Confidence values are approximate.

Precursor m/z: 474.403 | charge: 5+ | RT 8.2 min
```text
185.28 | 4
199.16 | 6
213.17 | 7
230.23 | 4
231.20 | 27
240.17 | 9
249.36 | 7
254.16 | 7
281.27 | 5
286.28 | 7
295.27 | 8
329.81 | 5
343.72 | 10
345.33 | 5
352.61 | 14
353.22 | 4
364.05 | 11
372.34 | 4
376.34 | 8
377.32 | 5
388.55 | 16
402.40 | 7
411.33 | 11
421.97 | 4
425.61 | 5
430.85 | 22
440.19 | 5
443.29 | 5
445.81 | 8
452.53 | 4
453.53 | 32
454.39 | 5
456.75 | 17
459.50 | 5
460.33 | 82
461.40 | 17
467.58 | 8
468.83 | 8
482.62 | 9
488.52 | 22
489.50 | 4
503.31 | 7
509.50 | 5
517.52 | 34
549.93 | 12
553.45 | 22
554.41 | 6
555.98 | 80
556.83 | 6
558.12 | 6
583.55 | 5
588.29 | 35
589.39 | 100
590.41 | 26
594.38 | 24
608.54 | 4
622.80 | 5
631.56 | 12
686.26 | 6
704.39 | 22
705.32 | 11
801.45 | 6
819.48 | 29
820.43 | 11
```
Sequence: [TMT6plex]-DDEDDSEEDYHHVPSHGR (confidence 0.95)
Bond coverage: 8 of 17; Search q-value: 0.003; Species: Mus musculus; Neutral mass: 2366.979 Da
Ion assignments: b3^2 295.27 | b1 345.33 | y9^3 364.05 | b2 460.33 | b2 M+1 461.40 | y12^3 488.52 | y13^3 517.52 | y5 553.45 | y5 M+1 554.41 | y14^3 555.98 | b3 589.39 | b3 M+1 590.41 | b4 704.39 | b4 M+1 705.32 | b5-H2O 801.45 | b5 819.48 | b5 M+1 820.43

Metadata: Organism(s): Mus musculus. Experimental condition: strain: Diversity Outbred; material: heart; mixed in run: 10 mice of ages 6, 12 and 18 months, both sexes. Proteins were cut into peptides with trypsin. The fragmentation method was CID, and the measurements were made on Orbitrap Fusion. Fragment masses are of low resolution, good to about 0.5 m/z.